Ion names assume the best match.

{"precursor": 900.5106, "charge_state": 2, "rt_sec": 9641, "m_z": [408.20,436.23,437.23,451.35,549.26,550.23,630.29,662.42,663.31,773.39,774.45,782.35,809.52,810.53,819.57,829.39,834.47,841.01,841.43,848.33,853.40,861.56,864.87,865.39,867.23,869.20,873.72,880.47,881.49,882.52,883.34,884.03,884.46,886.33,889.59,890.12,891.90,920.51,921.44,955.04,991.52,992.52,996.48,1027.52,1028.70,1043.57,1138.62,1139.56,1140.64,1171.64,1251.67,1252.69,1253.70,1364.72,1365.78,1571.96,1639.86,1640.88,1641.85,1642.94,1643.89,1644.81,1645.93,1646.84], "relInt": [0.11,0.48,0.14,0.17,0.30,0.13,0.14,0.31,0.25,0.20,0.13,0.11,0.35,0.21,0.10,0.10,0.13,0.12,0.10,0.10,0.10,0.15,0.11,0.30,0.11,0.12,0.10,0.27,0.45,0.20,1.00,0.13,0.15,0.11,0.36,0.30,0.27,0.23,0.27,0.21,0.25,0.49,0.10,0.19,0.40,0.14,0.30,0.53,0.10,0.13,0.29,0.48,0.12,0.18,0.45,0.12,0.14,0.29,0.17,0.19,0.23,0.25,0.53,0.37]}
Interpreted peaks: y8 at 773.39; y9 at 920.51; y10 at 991.52; y11 at 1138.62; y12 at 1251.67; y13 at 1364.72; b1 at 436.23; b2 at 549.26; b3 at 662.42; b4 at 809.52; b5 at 880.47; b6 at 1027.52; b8 at 1171.64; a1 at 408.20; b1 isotope at 437.23; b2 isotope at 550.23; b4 isotope at 810.53
Rank 1: [TMTpro]-MILFAFGSALAQAR, probability 99%
PTMs: a TMTpro tag on the N-terminus; Error: -1.2 ppm; Bonds covered: 7 of 13; Protein match: Large ribosomal subunit protein mL37 (MRPL37, Q9BZE1); Location: 313-326; Order taken from the database: G7-S8, A9-R14

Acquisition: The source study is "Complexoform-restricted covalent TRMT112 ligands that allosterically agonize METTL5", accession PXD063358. Sample: Homo sapiens. Recorded for this sample: strain: Ramos; material: cells; extract: streptavidin enrichment of probe-labelled proteins (protein-directed ABPP); method: TMT multiplex, MS3, Orbitrap; multiplexed conditions: DMSO or competitors FWG-1A, FWG-1B, FWG-2A, FWG-2B (50 µM, 3 h) followed by alkyne probes FWG-3A, FWG-3B, FWG-4A, FWG-4B (10 µM, 1 h); fraction: 06. The peptides result from digestion with trypsin. MS2 fragmentation method: CID. Low-resolution MS/MS; allow 0.5 m/z on fragment masses.